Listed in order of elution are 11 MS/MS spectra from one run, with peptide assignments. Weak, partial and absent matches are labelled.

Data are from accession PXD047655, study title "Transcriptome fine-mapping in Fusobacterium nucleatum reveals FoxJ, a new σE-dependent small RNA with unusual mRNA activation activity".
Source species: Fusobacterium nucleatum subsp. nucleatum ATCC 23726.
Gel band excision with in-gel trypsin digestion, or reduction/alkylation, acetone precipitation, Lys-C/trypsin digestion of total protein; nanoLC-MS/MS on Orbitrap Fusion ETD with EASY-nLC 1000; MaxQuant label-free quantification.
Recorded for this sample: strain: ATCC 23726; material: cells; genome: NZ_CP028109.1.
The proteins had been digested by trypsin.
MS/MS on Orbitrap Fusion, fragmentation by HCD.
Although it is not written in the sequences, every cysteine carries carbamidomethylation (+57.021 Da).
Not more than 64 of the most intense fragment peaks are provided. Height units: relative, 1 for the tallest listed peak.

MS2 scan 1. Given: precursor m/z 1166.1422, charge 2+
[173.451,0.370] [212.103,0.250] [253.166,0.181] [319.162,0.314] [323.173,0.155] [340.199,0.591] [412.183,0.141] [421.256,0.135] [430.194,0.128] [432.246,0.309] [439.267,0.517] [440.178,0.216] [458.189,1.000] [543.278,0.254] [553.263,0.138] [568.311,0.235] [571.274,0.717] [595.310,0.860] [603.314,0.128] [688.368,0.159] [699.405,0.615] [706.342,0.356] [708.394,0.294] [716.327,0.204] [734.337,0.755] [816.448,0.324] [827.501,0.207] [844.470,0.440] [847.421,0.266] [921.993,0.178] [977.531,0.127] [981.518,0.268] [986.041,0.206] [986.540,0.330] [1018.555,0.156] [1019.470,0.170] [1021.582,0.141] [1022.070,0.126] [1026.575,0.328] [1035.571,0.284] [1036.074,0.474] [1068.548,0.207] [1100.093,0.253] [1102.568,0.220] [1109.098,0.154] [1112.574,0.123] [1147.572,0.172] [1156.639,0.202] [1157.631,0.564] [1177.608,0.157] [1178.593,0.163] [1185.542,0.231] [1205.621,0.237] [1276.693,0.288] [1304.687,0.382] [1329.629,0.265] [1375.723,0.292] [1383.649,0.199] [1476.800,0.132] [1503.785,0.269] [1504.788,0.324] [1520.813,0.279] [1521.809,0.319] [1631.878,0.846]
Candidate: LRVFAGAEHSHVAQKPNKVEL at M+1
Chance of being right: 99%
Elemental formula: C104H168N32O29
Residues the ladder does not order: R2-E8, S10-H11, P16-N17
Peak assignments: 253.17: b2-NH3, 340.20: int(KPN), 439.27: int(PNKV), 568.31: int(PNKVE), 603.31: b11++, 688.37: b13++, 699.41: y6, 816.45: b15++, 827.50: y7, 844.47: b8, 921.99: b17++, 977.53: b18-NH3++, 981.52: b9, 986.04: b18++, 986.54: b18++ M+1, 1035.57: b19++, 1036.07: b19++ M+1, 1100.09: b20++, 1109.10: y20++, 1156.64: precursor-H2O++, 1205.62: b11, 1276.69: a12, 1304.69: b12, 1375.72: b13, 1503.79: b14, 1504.79: b14 M+1, 1631.88: b15

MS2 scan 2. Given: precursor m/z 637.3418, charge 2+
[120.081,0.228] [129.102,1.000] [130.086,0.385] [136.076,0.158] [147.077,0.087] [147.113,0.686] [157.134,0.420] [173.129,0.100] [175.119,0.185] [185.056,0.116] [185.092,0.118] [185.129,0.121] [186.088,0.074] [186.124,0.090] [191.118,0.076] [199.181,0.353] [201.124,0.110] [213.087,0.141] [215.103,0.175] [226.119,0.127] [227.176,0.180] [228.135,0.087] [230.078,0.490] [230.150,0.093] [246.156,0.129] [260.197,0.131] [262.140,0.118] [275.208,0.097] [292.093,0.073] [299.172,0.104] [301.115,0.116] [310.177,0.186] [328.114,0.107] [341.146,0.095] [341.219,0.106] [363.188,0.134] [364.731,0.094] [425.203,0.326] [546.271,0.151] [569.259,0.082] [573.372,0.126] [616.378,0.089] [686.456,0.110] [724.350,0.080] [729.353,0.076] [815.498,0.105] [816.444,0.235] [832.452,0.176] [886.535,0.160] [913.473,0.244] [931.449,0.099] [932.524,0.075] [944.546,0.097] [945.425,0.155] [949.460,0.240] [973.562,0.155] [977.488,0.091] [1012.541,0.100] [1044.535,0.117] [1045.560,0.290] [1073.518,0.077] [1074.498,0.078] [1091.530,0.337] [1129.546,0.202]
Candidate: NN[+0.9840]ASAEIANLKK
Chance of being right: 75%
Also possible: N[+0.9840]NASAEIANLKK, probability 20%
These differ only in where the modification sits.
Peak assignments under the best match: 129.10: y1-H2O, 130.09: y1-NH3, 147.11: y1, 230.08: b2, 275.21: y2, 299.17: int(IAN), 301.12: b3, 573.37: y5, 686.46: y6, 815.50: y7, 886.54: y8, 973.56: y9

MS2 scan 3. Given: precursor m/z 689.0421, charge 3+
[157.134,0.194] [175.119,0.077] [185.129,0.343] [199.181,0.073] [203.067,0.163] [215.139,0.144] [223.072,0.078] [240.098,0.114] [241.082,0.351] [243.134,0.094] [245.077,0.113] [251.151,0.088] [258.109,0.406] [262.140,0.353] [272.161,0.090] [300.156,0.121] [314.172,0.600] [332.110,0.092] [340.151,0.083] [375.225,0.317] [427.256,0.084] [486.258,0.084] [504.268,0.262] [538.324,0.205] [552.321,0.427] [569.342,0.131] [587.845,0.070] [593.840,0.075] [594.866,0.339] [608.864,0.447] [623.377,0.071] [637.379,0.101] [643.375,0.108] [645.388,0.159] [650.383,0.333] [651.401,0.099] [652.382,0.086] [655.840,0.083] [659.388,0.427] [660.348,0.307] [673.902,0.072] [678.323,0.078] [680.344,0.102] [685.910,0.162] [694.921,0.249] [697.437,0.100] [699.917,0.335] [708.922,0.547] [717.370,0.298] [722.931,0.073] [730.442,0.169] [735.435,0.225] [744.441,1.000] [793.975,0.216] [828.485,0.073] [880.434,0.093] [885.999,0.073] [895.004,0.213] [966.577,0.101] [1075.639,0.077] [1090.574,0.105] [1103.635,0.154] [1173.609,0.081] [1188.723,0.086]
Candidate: ADIIRKPTAHITVAVSDEQ at M+1
Chance of being right: 99%
Elemental formula: C89H150N26O30
Residues the ladder does not order: A1-I3, I4-R5, P7-A9, S16-D17, E18-Q19
Peak assignments: 203.07: int(SD), 215.14: int(IT), 245.08: int(DE), 251.15: int(HI), 258.11: y2-H2O, 272.16: a3, 300.16: b3, 332.11: int(SDE), 552.32: b10++, 569.34: b5, 608.86: b11++, 650.38: b12-H2O++, 659.39: b12++, 697.44: b6, 699.92: b13-H2O++, 708.92: b13++, 735.44: b14-H2O++, 744.44: b14++, 793.98: b15++, 828.49: b16-H2O++, 886.00: b17-H2O++, 895.00: b17++, 966.58: b9, 1075.64: a10, 1103.64: b10

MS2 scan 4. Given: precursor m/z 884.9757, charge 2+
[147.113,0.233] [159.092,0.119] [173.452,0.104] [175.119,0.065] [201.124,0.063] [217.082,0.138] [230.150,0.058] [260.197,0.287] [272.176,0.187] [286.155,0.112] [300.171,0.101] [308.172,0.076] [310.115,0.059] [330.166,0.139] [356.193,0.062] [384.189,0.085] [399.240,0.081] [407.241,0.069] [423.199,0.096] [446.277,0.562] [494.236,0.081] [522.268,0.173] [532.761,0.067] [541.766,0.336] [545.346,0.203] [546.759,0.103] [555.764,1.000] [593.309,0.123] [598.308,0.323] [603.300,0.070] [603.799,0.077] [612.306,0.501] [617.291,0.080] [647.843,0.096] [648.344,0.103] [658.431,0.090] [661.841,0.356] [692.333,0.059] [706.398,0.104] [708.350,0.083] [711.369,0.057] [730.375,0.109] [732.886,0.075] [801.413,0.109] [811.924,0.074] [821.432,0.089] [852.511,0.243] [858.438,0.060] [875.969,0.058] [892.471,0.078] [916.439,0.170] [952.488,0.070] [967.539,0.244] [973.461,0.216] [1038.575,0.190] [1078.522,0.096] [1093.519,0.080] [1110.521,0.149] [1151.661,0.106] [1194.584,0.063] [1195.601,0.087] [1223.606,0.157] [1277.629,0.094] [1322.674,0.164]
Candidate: KTGNSELAN[+0.9840]GHLVWLK at M+1
Chance of being right: 90%
Elemental formula: C79H126N22O24
Residues the ladder does not order: K1-T2, G3-E6
Peak assignments: 147.11: y1, 159.09: W immonium, 217.08: int(SE), 230.15: b2, 260.20: y2, 272.18: int(WL-CO), 286.16: int(VW), 300.17: int(WL), 308.17: int(GHL), 310.12: int(N[+0.9840]GH), 330.17: int(SEL), 384.19: b4-NH3, 399.24: int(LVW), 407.24: int(GHLV), 423.20: int(N[+0.9840]GHL), 446.28: y3, 545.35: y4, 546.76: b11-H2O++, 555.76: b11++, 603.30: b12-H2O++, 603.80: b12-NH3++, 612.31: b12++, 617.29: b6, 658.43: y5, 661.84: b13++, 730.38: b7, 732.89: y13-NH3++, 801.41: b8, 852.51: y7, 875.97: precursor-NH3++, 916.44: b9, 967.54: y8, 973.46: b10, 1038.58: y9, 1110.52: b11, 1151.66: y10, 1223.61: b12, 1322.67: b13

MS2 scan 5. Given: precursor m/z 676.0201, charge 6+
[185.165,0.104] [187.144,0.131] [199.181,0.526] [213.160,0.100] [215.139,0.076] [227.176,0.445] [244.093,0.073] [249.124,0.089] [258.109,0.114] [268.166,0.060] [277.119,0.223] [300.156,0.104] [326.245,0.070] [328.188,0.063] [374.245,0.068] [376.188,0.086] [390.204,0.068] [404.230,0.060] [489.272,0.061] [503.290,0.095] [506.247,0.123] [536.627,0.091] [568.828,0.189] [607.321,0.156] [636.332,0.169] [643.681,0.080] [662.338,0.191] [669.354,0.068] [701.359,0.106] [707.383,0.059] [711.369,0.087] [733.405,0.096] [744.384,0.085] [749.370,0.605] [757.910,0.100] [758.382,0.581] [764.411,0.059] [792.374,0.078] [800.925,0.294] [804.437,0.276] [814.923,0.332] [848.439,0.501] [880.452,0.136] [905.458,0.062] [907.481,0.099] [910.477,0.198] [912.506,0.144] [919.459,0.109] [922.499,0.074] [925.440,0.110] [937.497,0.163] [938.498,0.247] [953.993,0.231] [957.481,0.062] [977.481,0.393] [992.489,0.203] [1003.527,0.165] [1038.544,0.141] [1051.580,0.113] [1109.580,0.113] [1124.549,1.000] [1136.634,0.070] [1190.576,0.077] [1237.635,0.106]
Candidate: ERQLGMTRPAFGGNLMATIVSPDHRPQMATVRPGVMK at M+1
Chance of being right: 60%
Peak assignments: 506.25: int(PDHR), 536.63: y14+++, 607.32: y16+++, 636.33: y17+++, 669.35: y18+++, 701.36: b13++, 744.38: b21+++, 749.37: b14-H2O++, 758.38: b14++, 764.41: y21+++, 804.44: y14++, 814.92: b15++, 910.48: y16++, 953.99: y17++, 957.48: b18-H2O++, 1003.53: y18++

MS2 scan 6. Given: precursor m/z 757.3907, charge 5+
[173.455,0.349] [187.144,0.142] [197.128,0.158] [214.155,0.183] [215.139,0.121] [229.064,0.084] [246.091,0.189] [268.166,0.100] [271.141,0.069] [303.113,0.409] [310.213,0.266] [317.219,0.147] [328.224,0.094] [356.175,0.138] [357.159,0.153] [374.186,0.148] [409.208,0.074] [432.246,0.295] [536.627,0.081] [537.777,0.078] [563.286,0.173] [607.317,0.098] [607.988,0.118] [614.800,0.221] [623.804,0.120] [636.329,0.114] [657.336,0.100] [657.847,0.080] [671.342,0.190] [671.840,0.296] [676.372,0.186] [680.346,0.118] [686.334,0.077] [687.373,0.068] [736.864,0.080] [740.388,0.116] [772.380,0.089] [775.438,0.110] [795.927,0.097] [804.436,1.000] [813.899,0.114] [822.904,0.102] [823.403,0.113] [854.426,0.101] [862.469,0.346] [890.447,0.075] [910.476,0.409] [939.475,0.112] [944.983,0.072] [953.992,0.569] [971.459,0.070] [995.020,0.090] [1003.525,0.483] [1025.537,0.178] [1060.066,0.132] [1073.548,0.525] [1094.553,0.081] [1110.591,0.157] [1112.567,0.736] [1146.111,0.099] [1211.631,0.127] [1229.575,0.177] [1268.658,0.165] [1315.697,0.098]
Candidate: QLGM[+15.9949]TRPAFGGNLMATIVSPDHRPQMATVRPGVMK at M+2
Chance of being right: 85%
Elemental formula: C162H270N50O46S4
Residues the ladder does not order: Q1-N12, P20-D21, H22-K35
Peak assignments: 187.14: int(TI-CO), 197.13: int(TI-H2O), 214.16: a2, 215.14: int(TI), 357.16: int(PQM), 536.63: y14+++, 607.32: y16+++, 614.80: b12-H2O++, 623.80: b12++, 636.33: y17+++, 671.34: b13-H2O++, 671.84: b13-H2O++ M+1, 680.35: b13++, 686.33: b6-NH3, 736.86: b14-H2O++, 772.38: b15-H2O++, 795.93: y14-NH3++, 804.44: y14++, 822.90: b16-H2O++, 823.40: b16-NH3++, 854.43: b8-NH3, 910.48: y16++, 944.98: y17-H2O++, 953.99: y17++, 995.02: y18-NH3++, 1003.53: y18++, 1060.07: y19++, 1110.59: y20++, 1146.11: y21++, 1211.63: y22++, 1229.58: b12-NH3

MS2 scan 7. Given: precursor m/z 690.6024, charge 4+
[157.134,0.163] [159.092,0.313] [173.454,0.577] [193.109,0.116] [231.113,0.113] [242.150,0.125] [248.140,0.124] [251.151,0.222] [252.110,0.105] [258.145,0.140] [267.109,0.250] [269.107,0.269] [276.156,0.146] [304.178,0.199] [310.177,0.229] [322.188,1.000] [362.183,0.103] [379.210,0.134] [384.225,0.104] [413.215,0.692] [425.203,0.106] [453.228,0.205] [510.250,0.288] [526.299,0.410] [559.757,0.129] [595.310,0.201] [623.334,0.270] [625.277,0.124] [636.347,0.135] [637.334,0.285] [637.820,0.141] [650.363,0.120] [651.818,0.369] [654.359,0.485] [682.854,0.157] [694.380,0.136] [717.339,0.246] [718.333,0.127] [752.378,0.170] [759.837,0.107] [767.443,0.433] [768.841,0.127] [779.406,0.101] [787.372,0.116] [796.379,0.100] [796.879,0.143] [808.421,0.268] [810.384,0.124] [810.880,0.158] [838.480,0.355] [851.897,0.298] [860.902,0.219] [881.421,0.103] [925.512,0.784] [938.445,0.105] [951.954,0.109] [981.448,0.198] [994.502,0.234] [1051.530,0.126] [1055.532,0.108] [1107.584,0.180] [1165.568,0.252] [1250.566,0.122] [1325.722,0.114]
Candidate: ALHMGIEEGINHMWTISALQLHEK at M+1
Chance of being right: 99%
Elemental formula: C122H192N34O35S2
Residues the ladder does not order: A1-H3, E23-K24
Peak assignments: 157.13: a2, 159.09: W immonium, 242.15: int(LQ), 251.15: int(LH), 252.11: int(NH), 258.15: y2-H2O, 267.11: int(HE), 269.11: int(HM), 276.16: y2, 304.18: b3-H2O, 322.19: b3, 379.21: int(QLH), 384.23: y6++, 413.22: y3, 453.23: b4, 510.25: b5, 526.30: y4, 623.33: b6, 636.35: y5-H2O, 637.33: y5-NH3, 651.82: b12++, 654.36: y5, 717.34: b13++, 752.38: b7, 767.44: y6, 810.38: b14++, 810.88: b14++ M+1, 838.48: y7, 851.90: b15-H2O++, 860.90: b15++, 881.42: b8, 925.51: y8, 938.45: b9, 951.95: b17-H2O++, 1051.53: b10, 1165.57: b11, 1325.72: y11

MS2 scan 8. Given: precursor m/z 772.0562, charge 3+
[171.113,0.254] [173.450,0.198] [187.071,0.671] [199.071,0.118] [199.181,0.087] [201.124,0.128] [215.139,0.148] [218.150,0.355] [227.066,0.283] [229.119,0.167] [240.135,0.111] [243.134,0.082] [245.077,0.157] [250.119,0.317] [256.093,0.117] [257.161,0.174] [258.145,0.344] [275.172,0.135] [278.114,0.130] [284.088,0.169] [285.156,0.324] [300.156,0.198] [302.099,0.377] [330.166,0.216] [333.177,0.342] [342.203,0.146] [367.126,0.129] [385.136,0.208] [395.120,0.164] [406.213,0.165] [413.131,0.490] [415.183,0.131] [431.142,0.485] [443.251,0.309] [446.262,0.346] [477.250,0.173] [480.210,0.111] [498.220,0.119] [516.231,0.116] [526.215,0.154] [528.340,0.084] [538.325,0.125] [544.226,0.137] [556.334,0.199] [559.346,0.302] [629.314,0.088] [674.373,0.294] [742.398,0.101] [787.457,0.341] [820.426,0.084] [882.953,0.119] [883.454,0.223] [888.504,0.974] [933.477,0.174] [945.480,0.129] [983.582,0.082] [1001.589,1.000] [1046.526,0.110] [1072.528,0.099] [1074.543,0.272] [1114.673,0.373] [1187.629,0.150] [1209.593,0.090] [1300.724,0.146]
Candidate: GINYTGFGADRIIDITEAMQK at M+1
Chance of being right: 90%
Elemental formula: C101H161N27O33S
Residues the ladder does not order: G1-I2, G6-D14, I15-E17, Q20-K21
Peak assignments: 171.11: b2, 257.16: a3, 258.15: y2-NH3, 275.17: y2, 285.16: b3, 406.21: y3, 477.25: y4, 820.43: y7, 882.95: y16++, 883.45: y16++ M+1, 933.48: y17++, 945.48: b18-H2O++

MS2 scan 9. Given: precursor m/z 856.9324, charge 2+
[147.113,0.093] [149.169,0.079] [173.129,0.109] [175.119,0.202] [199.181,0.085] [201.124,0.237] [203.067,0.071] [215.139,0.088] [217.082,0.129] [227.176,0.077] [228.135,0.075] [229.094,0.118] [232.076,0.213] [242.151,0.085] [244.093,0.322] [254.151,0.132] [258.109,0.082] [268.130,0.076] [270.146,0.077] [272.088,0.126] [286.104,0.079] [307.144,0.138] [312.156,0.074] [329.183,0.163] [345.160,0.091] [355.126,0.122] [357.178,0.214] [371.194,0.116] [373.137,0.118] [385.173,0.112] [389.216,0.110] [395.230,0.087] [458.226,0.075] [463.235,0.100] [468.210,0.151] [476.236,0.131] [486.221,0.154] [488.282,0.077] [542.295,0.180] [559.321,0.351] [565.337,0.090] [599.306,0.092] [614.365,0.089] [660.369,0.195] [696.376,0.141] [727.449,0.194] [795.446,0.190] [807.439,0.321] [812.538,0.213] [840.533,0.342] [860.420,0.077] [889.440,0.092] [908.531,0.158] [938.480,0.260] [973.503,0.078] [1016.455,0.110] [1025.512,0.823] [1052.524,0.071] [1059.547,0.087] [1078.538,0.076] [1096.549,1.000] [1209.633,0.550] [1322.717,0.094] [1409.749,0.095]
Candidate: TN[+0.9840]SSLLASMFTPSSIR
Chance of being right: 98%
Elemental formula: C73H121N19O26S
Residues the ladder does not order: T1-N2, P12-I15
Peak assignments: 173.13: int(SL-CO), 175.12: y1, 199.18: int(LL-CO), 201.12: int(SL), 203.07: int(N[+0.9840]S), 217.08: b2, 227.18: int(LL), 286.10: b3-H2O, 373.14: b4-H2O, 486.22: b5-H2O, 542.30: y5-NH3, 559.32: y5, 599.31: b6-H2O, 660.37: y6, 696.38: y13-H2O++, 807.44: y7, 938.48: y8, 1025.51: y9, 1078.54: y10-H2O, 1096.55: y10, 1209.63: y11, 1322.72: y12, 1409.75: y13

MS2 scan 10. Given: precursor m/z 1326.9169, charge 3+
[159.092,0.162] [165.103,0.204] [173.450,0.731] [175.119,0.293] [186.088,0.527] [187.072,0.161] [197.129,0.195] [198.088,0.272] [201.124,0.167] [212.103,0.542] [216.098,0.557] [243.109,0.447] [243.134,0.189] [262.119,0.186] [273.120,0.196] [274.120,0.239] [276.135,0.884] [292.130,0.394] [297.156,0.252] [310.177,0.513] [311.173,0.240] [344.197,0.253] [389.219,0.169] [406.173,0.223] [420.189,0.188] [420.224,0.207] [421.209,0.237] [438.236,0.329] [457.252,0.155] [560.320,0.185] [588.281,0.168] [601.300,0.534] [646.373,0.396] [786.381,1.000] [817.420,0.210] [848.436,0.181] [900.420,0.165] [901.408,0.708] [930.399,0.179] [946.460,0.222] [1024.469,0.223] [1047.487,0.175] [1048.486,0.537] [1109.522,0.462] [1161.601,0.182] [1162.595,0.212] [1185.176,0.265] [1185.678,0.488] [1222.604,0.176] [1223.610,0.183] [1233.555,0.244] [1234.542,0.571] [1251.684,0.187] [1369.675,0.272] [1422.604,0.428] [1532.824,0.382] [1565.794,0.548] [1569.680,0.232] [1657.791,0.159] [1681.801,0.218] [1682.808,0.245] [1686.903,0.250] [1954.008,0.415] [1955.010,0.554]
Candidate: NTVSGFNSSAFGSQYEVTGNFSGAFGMGEFN[+0.9840]GQYQYK
Chance of being right: 90%
Elemental formula: C177H244N44O60S
Residues the ladder does not order: N1-T2, V3-A24, G26-M27, G28-E29, G32-Q33, Y36-K37
Peak assignments: 198.09: b2-H2O, 216.10: b2, 273.12: int(GSQ), 274.12: int(SGF-H2O), 276.14: int(AFG), 292.13: int(SGF), 297.16: b3-H2O, 310.18: y2, 406.17: int(SGFN), 420.19: int(QYQ), 420.22: y3-H2O, 421.21: y3-NH3, 438.24: y3, 588.28: b6-H2O, 601.30: y4, 786.38: y6, 901.41: y7, 1048.49: y8, 1234.54: y10, 1422.60: y12, 1569.68: y13

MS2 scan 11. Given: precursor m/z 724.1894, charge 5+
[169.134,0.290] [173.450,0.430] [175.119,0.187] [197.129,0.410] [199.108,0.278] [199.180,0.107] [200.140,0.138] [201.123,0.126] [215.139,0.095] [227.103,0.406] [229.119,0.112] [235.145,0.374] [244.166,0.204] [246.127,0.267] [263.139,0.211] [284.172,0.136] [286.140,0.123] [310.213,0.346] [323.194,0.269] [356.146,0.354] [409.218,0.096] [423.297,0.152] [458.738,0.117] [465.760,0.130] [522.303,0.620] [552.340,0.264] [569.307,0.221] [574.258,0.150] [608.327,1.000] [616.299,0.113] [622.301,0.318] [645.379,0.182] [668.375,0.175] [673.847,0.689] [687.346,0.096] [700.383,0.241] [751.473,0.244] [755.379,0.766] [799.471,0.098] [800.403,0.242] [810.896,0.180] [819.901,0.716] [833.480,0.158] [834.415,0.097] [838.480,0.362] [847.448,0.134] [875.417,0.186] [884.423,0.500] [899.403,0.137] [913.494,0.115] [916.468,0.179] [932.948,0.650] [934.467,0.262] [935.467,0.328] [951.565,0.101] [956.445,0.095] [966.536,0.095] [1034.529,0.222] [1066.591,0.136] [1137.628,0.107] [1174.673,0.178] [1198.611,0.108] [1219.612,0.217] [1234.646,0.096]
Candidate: AKPVILEPVFKVEVTTPEEYMGDIIGDLNSRR at M+1
Chance of being right: 90%
Elemental formula: C162H263N41O50S
Residues the ladder does not order: A1-K2, P3-E7, P8-T16, G22-D23, G26-D27, L28-R31
Peak assignments: 169.13: int(PV-CO), 175.12: y1, 197.13: int(PV), 199.11: int(TP), 200.14: b2, 201.12: int(VT), 227.10: int(EP), 229.12: int(VE), 286.14: int(GDI), 310.21: int(PVI), 323.19: y5++, 356.15: int(PEE), 409.22: y7++, 423.30: int(PVIL), 465.76: y8++, 522.30: y9++, 552.34: int(PVILE), 608.33: y11++, 622.30: y16+++, 645.38: y5, 673.85: y12++, 751.47: b7, 755.38: y13++, 800.40: y7-NH3, 810.90: y14-H2O++, 819.90: y14++, 875.42: y15-H2O++, 884.42: y15++, 913.49: y8-NH3, 932.95: y16++, 1198.61: y11-NH3